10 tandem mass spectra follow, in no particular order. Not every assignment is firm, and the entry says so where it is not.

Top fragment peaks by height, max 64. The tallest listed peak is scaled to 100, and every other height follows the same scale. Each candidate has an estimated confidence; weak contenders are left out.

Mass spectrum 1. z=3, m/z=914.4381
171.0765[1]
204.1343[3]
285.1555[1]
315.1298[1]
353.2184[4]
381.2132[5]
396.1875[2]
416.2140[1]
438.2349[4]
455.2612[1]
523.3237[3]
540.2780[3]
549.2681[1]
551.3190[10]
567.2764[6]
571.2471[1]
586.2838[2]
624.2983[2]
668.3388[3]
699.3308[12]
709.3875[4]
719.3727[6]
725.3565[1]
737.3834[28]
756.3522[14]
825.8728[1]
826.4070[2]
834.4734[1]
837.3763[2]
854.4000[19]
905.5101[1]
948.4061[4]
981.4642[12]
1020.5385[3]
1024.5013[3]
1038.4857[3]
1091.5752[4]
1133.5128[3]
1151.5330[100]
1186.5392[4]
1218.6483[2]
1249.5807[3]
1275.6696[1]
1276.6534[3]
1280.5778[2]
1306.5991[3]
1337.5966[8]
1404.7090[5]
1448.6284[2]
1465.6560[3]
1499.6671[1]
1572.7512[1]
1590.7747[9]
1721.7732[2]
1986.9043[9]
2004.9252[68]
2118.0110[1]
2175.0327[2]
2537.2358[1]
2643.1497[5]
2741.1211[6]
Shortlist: {"GEP[Oxidation]GPIGIP[Oxidation]GLAGQQGEP[Oxidation]GPQGP[Oxidation]P[Oxidation]GPDGK": "favoured", "GEPGP[Oxidation]IGIP[Oxidation]GLAGQQGEP[Oxidation]GPQGP[Oxidation]P[Oxidation]GPDGK": "outside chance"}
Peak annotations, assuming the first:
| m/z | ion |
|---|---|
| 171.0765 | internal-P[Oxidation]G |
| 204.1343 | y2 |
| 315.1298 | internal-QGE |
| 381.2132 | internal-P[Oxidation]GPI |
| 396.1875 | internal-P[Oxidation]GPQ |
| 416.2140 | y4 |
| 438.2349 | internal-P[Oxidation]GPIG |
| 540.2780 | internal-P[Oxidation]GLAGQ |
| 549.2681 | b6-18 |
| 551.3190 | internal-P[Oxidation]GPIGI |
| 567.2764 | b6 |
| 586.2838 | y6 |
| 624.2983 | b7 |
| 699.3308 | y7 |
| 709.3875 | a8 |
| 719.3727 | b8-18 |
| 737.3834 | b8 |
| 756.3522 | y8 |
| 825.8728 | y17^2 |
| 981.4642 | y10 |
| 1020.5385 | b11 |
| 1038.4857 | y11 |
| 1091.5752 | b12 |
| 1133.5128 | y12-18 |
| 1151.5330 | y12 |
| 1276.6534 | b14 |
| 1280.5778 | y13 |
| 1337.5966 | y14 |
| 1404.7090 | b15 |
| 1448.6284 | y15-17 |
| 1465.6560 | y15 |
| 1590.7747 | b17 |
| 1721.7732 | y18 |
| 1986.9043 | y21-18 |
| 2004.9252 | y21 |
| 2118.0110 | y22 |
| 2175.0327 | y23 |
| 2537.2358 | y27-18 |

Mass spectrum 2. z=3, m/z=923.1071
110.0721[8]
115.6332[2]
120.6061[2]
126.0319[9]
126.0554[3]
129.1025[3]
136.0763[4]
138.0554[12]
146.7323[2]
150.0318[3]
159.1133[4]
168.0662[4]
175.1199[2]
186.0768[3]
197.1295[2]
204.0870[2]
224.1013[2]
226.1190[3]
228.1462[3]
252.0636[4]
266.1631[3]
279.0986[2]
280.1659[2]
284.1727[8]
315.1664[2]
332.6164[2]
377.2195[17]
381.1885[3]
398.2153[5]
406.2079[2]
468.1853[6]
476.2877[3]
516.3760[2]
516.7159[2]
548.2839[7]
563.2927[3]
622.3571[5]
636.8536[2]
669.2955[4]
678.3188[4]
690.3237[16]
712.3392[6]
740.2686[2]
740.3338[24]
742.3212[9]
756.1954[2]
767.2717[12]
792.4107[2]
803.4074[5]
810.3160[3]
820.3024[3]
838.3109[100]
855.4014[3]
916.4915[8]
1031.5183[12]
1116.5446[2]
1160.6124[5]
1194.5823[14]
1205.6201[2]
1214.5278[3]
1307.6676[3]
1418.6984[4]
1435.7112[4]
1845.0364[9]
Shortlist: {"RASEEDAPPLS[Phospho]VQLYDLLYENHK": "favoured", "RAS[Phospho]EEDAPPLSVQLYDLLYENHK": "outside chance"}
Peak annotations, assuming the first:
| m/z | ion |
|---|---|
| 110.0721 | immonium H |
| 129.1025 | y1-18 |
| 136.0763 | immonium Y |
| 228.1462 | b2 |
| 266.1631 | y2-18 |
| 284.1727 | y2 |
| 381.1885 | y3-17 |
| 398.2153 | y3 |
| 690.3237 | y5 |
| 803.4074 | y6 |
| 916.4915 | y7 |
| 1031.5183 | y8 |
| 1194.5823 | y9 |
| 1307.6676 | y10 |
| 1418.6984 | y11-17 |

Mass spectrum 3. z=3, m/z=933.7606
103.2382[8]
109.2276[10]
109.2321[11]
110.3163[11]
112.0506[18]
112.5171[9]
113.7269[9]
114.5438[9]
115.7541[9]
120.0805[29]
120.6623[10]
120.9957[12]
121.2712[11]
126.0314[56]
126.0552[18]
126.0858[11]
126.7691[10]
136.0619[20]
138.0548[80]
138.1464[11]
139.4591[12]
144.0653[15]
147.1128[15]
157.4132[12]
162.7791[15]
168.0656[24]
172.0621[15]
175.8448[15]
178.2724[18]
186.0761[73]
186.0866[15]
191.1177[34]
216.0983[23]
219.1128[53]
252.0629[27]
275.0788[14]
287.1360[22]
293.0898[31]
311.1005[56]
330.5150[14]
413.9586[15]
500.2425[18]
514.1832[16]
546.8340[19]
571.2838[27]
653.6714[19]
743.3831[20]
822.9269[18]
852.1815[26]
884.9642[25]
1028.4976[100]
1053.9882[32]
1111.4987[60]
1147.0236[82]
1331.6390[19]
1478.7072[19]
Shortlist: {"AFTNAADGIDDVEFGM[Oxidation]VSDAAIASEHK at M+2": "probable"}
Intensity explained: 37%
Residues the ladder does not order: A1-F2, T3-A5, G8-E13, G15-V17, S18-I22, S24-H26
Peak annotations:
| m/z | ion |
|---|---|
| 120.0805 | immonium F |
| 147.1128 | y1 |
| 191.1177 | a2 |
| 219.1128 | b2 |
| 287.1360 | internal-TNA |
| 500.2425 | y4 |
| 571.2838 | y5 |
| 1028.4976 | y10 |
| 1053.9882 | y20^2 |
| 1111.4987 | y21^2 |
| 1147.0236 | y22^2 |
| 1331.6390 | y13 |
| 1478.7072 | y14 |

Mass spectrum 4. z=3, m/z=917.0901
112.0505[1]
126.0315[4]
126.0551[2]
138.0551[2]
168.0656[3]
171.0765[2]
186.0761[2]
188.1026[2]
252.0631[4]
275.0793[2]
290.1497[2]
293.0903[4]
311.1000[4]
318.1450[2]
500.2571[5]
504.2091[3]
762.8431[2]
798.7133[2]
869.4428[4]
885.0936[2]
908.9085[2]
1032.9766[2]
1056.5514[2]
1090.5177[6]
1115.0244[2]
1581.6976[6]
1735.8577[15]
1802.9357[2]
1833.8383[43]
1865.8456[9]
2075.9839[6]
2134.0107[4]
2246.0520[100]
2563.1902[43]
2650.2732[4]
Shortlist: {"GEP[Oxidation]GFP[Oxidation]GPIGNIGPAGAP[Oxidation]GDRGDDGPNGR": "outside chance"}
Peak annotations:
| m/z | ion |
|---|---|
| 171.0765 | internal-P[Oxidation]G |
| 318.1450 | internal-P[Oxidation]GF |
| 500.2571 | y5 |
| 504.2091 | b5 |
| 762.8431 | y16^2 |
| 1115.0244 | y24-17^2 |
| 1581.6976 | y17 |
| 1865.8456 | y20 |
| 2075.9839 | y22 |
| 2246.0520 | y24 |
| 2563.1902 | y27 |

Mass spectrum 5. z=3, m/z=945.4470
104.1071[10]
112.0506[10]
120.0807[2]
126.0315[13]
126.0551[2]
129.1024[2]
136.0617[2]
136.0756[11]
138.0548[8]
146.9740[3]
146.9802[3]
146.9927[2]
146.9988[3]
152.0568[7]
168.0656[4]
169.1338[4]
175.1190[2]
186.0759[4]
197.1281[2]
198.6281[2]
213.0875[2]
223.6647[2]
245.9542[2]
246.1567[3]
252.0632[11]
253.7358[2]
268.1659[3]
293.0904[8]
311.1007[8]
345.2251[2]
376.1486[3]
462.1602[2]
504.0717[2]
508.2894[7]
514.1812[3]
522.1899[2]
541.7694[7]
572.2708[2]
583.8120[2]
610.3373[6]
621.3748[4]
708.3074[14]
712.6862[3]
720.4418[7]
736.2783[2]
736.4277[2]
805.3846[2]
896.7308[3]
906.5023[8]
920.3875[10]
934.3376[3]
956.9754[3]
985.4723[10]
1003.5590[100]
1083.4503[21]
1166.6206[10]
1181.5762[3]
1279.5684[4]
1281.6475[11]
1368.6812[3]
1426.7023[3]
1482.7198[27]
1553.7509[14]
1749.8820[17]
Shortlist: {"KAS[Phospho]NGGLPDYPVAGGSDYPGEVLYVAR at M+2": "secure"}
Intensity explained: 70%
Residues the ladder does not order: K1-L7, P8-D9, P11-V12, G20-E21
Peak annotations:
| m/z | ion |
|---|---|
| 136.0756 | immonium Y |
| 169.1338 | internal-PV-28 |
| 175.1190 | y1 |
| 197.1281 | internal-PV |
| 213.0875 | internal-PD |
| 246.1567 | y2 |
| 268.1659 | internal-GLP |
| 345.2251 | y3 |
| 376.1486 | internal-PDY |
| 508.2894 | y4 |
| 541.7694 | b11-98^2 |
| 572.2708 | internal-PDYPV |
| 583.8120 | y10^2 |
| 610.3373 | b7-98 |
| 621.3748 | y5 |
| 708.3074 | b7 |
| 720.4418 | y6 |
| 906.5023 | y8 |
| 920.3875 | b9 |
| 956.9754 | y18^2 |
| 985.4723 | b10-98 |
| 1003.5590 | y9 |
| 1083.4503 | b10 |
| 1166.6206 | y10 |
| 1279.5684 | b12 |
| 1281.6475 | y11 |
| 1368.6812 | y12 |
| 1482.7198 | y14 |
| 1553.7509 | y15 |
| 1749.8820 | y17 |

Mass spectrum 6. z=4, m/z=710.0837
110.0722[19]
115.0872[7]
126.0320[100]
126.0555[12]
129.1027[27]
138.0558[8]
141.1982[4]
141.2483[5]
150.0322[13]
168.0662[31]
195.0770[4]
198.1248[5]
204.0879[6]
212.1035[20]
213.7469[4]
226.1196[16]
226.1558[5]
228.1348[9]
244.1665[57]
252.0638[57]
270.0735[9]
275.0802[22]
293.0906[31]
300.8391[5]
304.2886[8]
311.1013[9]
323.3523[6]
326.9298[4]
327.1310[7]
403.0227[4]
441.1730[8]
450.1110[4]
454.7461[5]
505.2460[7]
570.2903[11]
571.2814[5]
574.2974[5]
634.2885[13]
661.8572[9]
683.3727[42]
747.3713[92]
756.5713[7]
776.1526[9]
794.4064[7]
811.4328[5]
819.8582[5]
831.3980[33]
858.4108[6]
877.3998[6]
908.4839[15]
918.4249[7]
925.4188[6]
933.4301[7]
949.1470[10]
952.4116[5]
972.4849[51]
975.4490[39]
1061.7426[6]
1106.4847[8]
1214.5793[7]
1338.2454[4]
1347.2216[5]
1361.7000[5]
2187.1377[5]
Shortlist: {"INNTDKNNN[Deamidated]GKPNPNDNPQLEM[Oxidation]NPK": "uncertain", "INNTDKN[Deamidated]NNGKPNPNDNPQLEM[Oxidation]NPK": "outside chance", "INN[Deamidated]TDKNNNGKPNPNDNPQLEM[Oxidation]NPK": "outside chance", "INNTDKNN[Deamidated]NGKPNPNDNPQLEM[Oxidation]NPK": "outside chance"}
Peak annotations, assuming the first:
| m/z | ion |
|---|---|
| 129.1027 | y1-18 |
| 226.1558 | y2-18 |
| 228.1348 | b2 |
| 244.1665 | y2 |
| 327.1310 | internal-PND |
| 441.1730 | internal-NPND |
| 505.2460 | y4 |
| 570.2903 | y5-64 |
| 634.2885 | y5 |
| 683.3727 | y6-64 |
| 747.3713 | y6 |
| 811.4328 | y7-64 |
| 858.4108 | y7-17 |
| 908.4839 | y8-64 |
| 933.4301 | b17^2 |
| 972.4849 | y8 |
| 1214.5793 | b11 |

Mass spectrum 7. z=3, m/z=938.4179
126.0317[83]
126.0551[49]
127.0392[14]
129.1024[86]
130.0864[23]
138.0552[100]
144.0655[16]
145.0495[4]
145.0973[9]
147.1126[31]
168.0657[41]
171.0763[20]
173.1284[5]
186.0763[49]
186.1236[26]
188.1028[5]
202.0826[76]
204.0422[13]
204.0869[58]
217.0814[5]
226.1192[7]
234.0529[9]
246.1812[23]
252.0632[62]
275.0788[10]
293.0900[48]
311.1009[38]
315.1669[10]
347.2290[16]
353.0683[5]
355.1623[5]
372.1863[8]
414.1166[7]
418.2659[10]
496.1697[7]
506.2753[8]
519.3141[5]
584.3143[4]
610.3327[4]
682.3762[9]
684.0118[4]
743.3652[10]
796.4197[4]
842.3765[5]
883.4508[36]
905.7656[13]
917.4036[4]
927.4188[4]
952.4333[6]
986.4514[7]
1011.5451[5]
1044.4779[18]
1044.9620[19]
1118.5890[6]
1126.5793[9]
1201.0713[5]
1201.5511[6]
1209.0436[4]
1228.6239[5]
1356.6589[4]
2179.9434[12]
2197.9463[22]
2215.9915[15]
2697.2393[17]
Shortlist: {"SNLGKQDS[Phospho]TTSEEETN[Deamidated]KSNYTATVK": "probable"}
Intensity explained: 35%
Residues the ladder does not order: S1-N2, K5-D7, T9-E13, E14-T15
Peak annotations:
| m/z | ion |
|---|---|
| 129.1024 | y1-18 |
| 130.0864 | y1-17 |
| 147.1126 | y1 |
| 202.0826 | b2 |
| 246.1812 | y2 |
| 315.1669 | b3 |
| 347.2290 | y3 |
| 355.1623 | b4-17 |
| 372.1863 | b4 |
| 418.2659 | y4 |
| 506.2753 | y9^2 |
| 519.3141 | y5 |
| 610.3327 | b6-18 |
| 682.3762 | y6 |
| 743.3652 | b7 |
| 796.4197 | y7 |
| 883.4508 | y8 |
| 905.7656 | precursor-98^3 |
| 952.4333 | y17^2 |
| 1011.5451 | y9 |
| 1044.4779 | y19-98^2 |
| 1126.5793 | y10 |
| 1356.6589 | y12 |
| 2215.9915 | y20-98 |

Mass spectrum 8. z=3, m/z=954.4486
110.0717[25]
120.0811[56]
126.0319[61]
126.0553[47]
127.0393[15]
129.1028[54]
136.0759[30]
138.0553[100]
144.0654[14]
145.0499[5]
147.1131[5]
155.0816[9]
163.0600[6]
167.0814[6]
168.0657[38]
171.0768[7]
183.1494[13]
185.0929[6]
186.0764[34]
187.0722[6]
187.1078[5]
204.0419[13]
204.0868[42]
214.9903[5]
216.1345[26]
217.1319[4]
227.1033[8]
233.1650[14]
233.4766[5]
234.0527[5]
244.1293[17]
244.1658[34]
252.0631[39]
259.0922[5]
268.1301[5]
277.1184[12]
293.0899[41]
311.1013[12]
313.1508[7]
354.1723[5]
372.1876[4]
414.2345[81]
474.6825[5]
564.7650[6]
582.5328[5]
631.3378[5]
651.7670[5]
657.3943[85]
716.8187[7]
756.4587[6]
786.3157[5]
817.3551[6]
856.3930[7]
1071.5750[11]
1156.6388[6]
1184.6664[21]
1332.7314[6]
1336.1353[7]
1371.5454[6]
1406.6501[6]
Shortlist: {"KDS[Phospho]KDDDQQLFEFLNSNVPTSKPK at M+1": "outside chance", "KDS[Phospho]KDDDQQ[Deamidated]LFEFLNSNVPTSKPK": "outside chance", "KDS[Phospho]KDDDQ[Deamidated]QLFEFLNSNVPTSKPK": "outside chance"}
Peak annotations, assuming the first:
| m/z | ion |
|---|---|
| 120.0811 | immonium F |
| 129.1028 | y1-18 |
| 147.1131 | y1 |
| 216.1345 | a2 |
| 227.1033 | b2-17 |
| 244.1293 | b2 |
| 244.1658 | y2 |
| 313.1508 | b3-98 |
| 414.2345 | internal-PTSK |
| 657.3943 | y6 |
| 756.4587 | y7 |
| 1071.5750 | y10 |
| 1184.6664 | y11 |

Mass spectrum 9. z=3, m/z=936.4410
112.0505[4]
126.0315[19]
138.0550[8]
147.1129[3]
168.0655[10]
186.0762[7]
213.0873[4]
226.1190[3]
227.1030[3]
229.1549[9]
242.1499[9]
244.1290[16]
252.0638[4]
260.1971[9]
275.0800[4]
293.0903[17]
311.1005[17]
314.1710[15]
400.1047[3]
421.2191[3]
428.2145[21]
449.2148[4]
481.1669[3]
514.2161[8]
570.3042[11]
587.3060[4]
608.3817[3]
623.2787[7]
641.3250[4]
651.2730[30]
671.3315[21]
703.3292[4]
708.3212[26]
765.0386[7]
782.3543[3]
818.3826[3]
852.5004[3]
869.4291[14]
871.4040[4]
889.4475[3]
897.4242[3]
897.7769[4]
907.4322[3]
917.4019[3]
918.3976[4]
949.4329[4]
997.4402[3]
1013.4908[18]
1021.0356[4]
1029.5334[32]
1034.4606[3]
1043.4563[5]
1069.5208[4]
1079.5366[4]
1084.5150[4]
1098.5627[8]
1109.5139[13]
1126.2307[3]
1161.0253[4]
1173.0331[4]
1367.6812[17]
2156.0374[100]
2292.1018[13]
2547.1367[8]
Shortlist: {"SDPDVHPPGLRTS[Phospho]PVSAPSNQPDDIK at M+1": "probable"}
Intensity explained: 46%
Residues the ladder does not order: S1-V5, P7-S13, P14-V15, P18-Q21, P22-D24
Peak annotations:
| m/z | ion |
|---|---|
| 147.1129 | y1 |
| 213.0873 | internal-DP |
| 226.1190 | internal-QP |
| 260.1971 | y2 |
| 449.2148 | internal-PDVH |
| 514.2161 | b5 |
| 587.3060 | y5 |
| 623.2787 | a6 |
| 651.2730 | b6 |
| 671.3315 | b13-98^2 |
| 818.3826 | b15^2 |
| 897.4242 | b17^2 |
| 1013.4908 | y9 |
| 1029.5334 | y20-98^2 |
| 1069.5208 | y20-18^2 |
| 1084.5150 | y10 |
| 1367.6812 | y13 |
| 2156.0374 | y20 |
| 2547.1367 | b24 |

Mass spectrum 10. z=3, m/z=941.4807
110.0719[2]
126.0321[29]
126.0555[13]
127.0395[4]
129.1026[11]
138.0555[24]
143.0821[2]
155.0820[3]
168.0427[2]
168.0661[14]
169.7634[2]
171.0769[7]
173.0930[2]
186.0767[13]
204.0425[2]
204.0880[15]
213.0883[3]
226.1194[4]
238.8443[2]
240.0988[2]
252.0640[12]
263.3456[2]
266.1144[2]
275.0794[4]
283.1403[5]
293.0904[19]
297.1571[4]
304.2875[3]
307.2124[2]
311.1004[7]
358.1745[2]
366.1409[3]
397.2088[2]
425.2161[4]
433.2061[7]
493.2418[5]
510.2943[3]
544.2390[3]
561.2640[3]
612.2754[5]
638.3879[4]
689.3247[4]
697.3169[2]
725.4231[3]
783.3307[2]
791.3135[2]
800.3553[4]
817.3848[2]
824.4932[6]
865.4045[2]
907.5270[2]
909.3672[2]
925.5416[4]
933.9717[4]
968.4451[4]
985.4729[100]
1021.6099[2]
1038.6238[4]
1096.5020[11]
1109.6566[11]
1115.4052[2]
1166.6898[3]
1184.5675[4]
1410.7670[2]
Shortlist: {"KPVAELSVTLAGN[Deamidated]GAQTAQPAQQQGNDK": "probable"}
Intensity explained: 51%
Residues the ladder does not order: K1-L6, N13-T17, A18-Q19, P20-A21, G25-K28
Peak annotations:
| m/z | ion |
|---|---|
| 129.1026 | y1-18 |
| 155.0820 | internal-TA-18 |
| 173.0930 | internal-TA |
| 226.1194 | internal-QP |
| 297.1571 | internal-AQP |
| 307.2124 | b3-18 |
| 358.1745 | y3-18 |
| 397.2088 | internal-PVAE |
| 425.2161 | internal-QPAQ |
| 433.2061 | y4 |
| 493.2418 | y9^2 |
| 510.2943 | internal-PVAEL |
| 544.2390 | y5-17 |
| 561.2640 | y5 |
| 638.3879 | b6 |
| 689.3247 | y6 |
| 725.4231 | b7 |
| 800.3553 | y7-17 |
| 817.3848 | y7 |
| 824.4932 | b8 |
| 907.5270 | b9-18 |
| 925.5416 | b9 |
| 968.4451 | y9-17 |
| 985.4729 | y9 |
| 1021.6099 | b10-17 |
| 1038.6238 | b10 |
| 1096.5020 | y10-17 |
| 1109.6566 | b11 |
| 1166.6898 | b12 |
| 1184.5675 | y11 |

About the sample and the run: Organism: Exaiptasia diaphana. Digest: trypsin. Fragments with a clear isotope pattern were recalculated as singly charged ions.